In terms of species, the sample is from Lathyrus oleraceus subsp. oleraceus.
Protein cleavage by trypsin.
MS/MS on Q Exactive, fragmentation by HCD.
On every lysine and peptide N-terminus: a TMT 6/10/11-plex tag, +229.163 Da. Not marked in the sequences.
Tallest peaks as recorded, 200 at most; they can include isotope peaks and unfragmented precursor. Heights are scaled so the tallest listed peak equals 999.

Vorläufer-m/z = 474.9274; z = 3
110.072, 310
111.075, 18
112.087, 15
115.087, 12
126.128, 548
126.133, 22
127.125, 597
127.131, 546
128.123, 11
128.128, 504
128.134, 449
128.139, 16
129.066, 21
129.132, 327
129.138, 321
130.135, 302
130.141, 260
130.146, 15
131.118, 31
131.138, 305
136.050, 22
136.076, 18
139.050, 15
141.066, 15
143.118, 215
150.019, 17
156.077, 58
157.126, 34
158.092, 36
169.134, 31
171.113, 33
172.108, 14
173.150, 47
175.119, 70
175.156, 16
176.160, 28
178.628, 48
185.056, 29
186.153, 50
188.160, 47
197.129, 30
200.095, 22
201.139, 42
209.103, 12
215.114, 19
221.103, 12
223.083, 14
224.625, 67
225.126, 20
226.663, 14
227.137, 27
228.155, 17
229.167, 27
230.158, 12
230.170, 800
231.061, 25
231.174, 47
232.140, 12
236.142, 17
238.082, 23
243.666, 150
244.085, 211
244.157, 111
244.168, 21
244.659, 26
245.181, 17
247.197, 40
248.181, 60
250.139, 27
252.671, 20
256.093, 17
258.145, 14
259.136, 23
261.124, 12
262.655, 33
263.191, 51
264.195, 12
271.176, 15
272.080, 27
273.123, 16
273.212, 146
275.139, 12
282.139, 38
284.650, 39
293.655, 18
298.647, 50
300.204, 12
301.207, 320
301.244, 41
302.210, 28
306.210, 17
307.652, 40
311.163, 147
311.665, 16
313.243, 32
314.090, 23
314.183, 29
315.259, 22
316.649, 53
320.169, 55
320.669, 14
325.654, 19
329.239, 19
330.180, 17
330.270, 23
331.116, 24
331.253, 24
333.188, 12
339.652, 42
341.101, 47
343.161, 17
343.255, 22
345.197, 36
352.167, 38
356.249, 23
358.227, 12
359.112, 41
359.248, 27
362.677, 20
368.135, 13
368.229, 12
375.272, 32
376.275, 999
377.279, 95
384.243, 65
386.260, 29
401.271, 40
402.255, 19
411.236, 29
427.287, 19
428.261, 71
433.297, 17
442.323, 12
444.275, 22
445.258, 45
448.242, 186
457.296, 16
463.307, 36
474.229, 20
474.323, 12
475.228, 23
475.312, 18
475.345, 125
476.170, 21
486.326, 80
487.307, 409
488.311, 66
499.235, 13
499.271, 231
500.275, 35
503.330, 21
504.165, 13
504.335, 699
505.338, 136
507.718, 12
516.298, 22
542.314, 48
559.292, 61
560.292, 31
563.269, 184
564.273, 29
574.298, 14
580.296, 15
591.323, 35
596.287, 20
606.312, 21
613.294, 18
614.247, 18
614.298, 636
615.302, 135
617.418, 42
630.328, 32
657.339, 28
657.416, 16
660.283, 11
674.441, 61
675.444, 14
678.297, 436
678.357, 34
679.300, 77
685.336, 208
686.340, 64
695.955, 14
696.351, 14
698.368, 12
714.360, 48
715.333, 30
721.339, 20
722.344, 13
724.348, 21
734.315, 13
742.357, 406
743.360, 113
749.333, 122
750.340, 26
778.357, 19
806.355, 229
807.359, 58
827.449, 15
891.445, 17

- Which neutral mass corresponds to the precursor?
  1421.760 Da, where the mass equals 3 times (m/z − 1.00728).

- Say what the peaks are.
  376.28 -> y1, 504.34 -> y2, 252.67 -> y2++, 617.42 -> y3, 674.44 -> y4, 301.21 -> b1, 448.24 -> b2, 563.27 -> b3, 678.30 -> b4, 749.33 -> b5, 806.36 -> b6, 359.25 -> y1-NH3, 486.33 -> y2-H2O, 487.31 -> y2-NH3, 244.16 -> y2-NH3++, 657.42 -> y4-NH3, 384.24 -> b2-CH4SO, 499.27 -> b3-CH4SO, 614.30 -> b4-CH4SO, 660.28 -> b4-H2O, 685.34 -> b5-CH4SO, 742.36 -> b6-CH4SO, 273.21 -> a1, 721.34 -> a5, 778.36 -> a6, 230.17 -> tag ion, 126.13 -> reporter ion, 126.13 -> reporter ion, 127.13 -> reporter ion, 127.13 -> reporter ion, 128.12 -> reporter ion, 128.13 -> reporter ion, 128.13 -> reporter ion, 128.14 -> reporter ion, 129.13 -> reporter ion, 129.14 -> reporter ion, 130.14 -> reporter ion, 130.14 -> reporter ion, 130.15 -> reporter ion, 131.14 -> reporter ion, 231.17 -> tag ion M+1, 244.66 -> y2-NH3++ M+1, 302.21 -> b1 M+1, 377.28 -> y1 M+1, 488.31 -> y2-NH3 M+1, 500.28 -> b3-CH4SO M+1, 505.34 -> y2 M+1, 564.27 -> b3 M+1, 615.30 -> b4-CH4SO M+1, 675.44 -> y4 M+1, 679.30 -> b4 M+1, 686.34 -> b5-CH4SO M+1, 722.34 -> a5 M+1, 743.36 -> b6-CH4SO M+1, 750.34 -> b5 M+1, 807.36 -> b6 M+1

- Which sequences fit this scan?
  AM[Oxidation]DDAGLQK
Confidence: almost certain, 99%

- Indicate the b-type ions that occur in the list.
  b1, b2, b3, b4, b5 and b6.

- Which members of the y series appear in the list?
  y1, y2, y3 and y4.

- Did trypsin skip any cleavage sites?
  No missed sites.

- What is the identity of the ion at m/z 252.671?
  The identity of the m/z 252.671 peak is y2++: the last 2 residues (QK), charge 2+.